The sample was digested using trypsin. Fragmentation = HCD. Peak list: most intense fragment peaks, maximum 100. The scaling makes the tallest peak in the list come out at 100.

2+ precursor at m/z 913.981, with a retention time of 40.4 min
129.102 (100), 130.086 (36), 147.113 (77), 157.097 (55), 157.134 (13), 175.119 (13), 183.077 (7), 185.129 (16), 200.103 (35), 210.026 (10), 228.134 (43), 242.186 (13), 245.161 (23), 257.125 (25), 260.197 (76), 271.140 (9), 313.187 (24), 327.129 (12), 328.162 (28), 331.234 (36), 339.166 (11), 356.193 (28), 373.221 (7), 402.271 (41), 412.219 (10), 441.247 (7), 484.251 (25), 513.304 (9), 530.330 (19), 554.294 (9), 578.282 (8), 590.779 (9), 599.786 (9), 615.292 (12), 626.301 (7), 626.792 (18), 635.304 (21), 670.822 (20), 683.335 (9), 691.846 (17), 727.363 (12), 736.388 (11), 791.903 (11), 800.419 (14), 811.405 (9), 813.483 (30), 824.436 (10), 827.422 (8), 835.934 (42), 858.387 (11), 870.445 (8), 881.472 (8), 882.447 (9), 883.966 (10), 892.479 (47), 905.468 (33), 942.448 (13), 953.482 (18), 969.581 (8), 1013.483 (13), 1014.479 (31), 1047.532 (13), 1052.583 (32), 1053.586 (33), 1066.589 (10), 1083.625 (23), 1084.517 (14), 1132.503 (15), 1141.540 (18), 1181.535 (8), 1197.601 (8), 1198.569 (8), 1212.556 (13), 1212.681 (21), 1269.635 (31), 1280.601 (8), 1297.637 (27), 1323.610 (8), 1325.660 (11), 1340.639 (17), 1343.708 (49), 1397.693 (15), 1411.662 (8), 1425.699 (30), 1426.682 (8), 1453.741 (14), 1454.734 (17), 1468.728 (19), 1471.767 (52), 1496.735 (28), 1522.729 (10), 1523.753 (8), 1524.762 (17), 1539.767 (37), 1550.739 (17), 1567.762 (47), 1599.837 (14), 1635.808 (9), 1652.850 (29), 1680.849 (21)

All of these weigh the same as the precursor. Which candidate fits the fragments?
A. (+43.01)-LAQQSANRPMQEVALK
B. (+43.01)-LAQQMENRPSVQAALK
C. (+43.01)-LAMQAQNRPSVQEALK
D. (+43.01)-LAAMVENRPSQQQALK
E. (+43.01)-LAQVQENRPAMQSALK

Option B, (+43.01)-LAQQMENRPSVQAALK. Ion matches (b and y): 16 for A, 27 for B, 11 for C, 11 for D and 14 for E.

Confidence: high
Marked peaks:
147.113 y1
260.197 y2
331.234 y3
402.271 y4
530.330 y5
813.483 y8
969.581 y9
1083.625 y10
1343.708 y12
1471.767 y13
736.388 y13++
1599.837 y14
800.419 y14++
835.934 y15++
157.097 b1
228.134 b2
356.193 b3
484.251 b4
615.292 b5
1014.479 b8
1198.569 b10
599.786 b10++
1297.637 b11
1425.699 b12
1496.735 b13
1567.762 b14
1680.849 b15
130.086 y1-NH3
242.186 y2-H2O
513.304 y5-NH3
1454.734 y13-NH3
791.903 y14-NH3++
1652.850 y15-H2O
827.422 y15-NH3++
339.166 b3-NH3
1181.535 b10-NH3
590.779 b10-H2O++
1280.601 b11-NH3
1550.739 b14-NH3
129.102 a1
1269.635 a11
1397.693 a12
1468.728 a13
1539.767 a14
905.468 p-NH3++
157.134 AL-CO internal
185.129 AL internal
200.103 AQ internal
257.125 QQ internal
271.140 QAA internal
328.162 AQQ internal
412.219 PSVQ internal
554.294 PSVQAA internal